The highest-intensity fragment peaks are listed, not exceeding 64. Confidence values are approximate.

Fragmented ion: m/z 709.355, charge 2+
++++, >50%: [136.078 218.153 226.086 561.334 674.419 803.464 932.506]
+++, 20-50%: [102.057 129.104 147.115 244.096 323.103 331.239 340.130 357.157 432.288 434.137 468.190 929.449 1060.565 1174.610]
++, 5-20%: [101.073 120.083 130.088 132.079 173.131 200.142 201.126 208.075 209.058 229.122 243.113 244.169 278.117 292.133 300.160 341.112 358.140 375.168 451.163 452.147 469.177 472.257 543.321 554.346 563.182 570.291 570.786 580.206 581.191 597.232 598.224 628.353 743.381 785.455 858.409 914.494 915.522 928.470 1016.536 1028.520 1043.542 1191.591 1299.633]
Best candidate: ENNQEEIETLAK [very strong, 99%]
Modified residues: none | Chemical formula: C58H96N16O25 | Calculated monoisotopic mass: 1416.6733 Da | Bonds covered: 10 of 11 | Source protein: Single-stranded-DNA-specific exonuclease RecJ (recJ, A0A291KE20) | Position in protein: 15-26 | Protein's organism: Brochothrix thermosphacta | Precursor neutral mass: 1416.695 Da | Residues the ladder does not order: E1-N2
Fragment assignments: 932.506: y8, 803.464: y7, 561.334: y5, 218.153: y2, 226.086: b2-H2O, 674.419: y6, 432.288: y4, 147.115: y1, 340.130: b3-H2O, 244.096: b2, 331.239: y3, 468.190: b4-H2O, 102.057: a1, 357.157: int NNQ, 1174.610: y10, 1060.565: y9, 129.104: y1-H2O, 341.112: b3-NH3, 243.113: int NQ, 1043.542: y9-NH3, 914.494: y8-H2O, 785.455: y7-H2O, 101.073: immonium Q, 130.088: y1-NH3, 358.140: b3, 597.232: b5-H2O, 201.126: y2-NH3, 200.142: y2-H2O, 543.321: y5-H2O, 598.224: b5-NH3, 469.177: b4-NH3

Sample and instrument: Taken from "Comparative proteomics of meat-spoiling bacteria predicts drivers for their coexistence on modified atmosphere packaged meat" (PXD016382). Conditions of this sample: material: bacterial cells; medium: meat simulation medium; time: exponential growth phase. The protease here was trypsin. Setup: Q Exactive HF-X, HCD.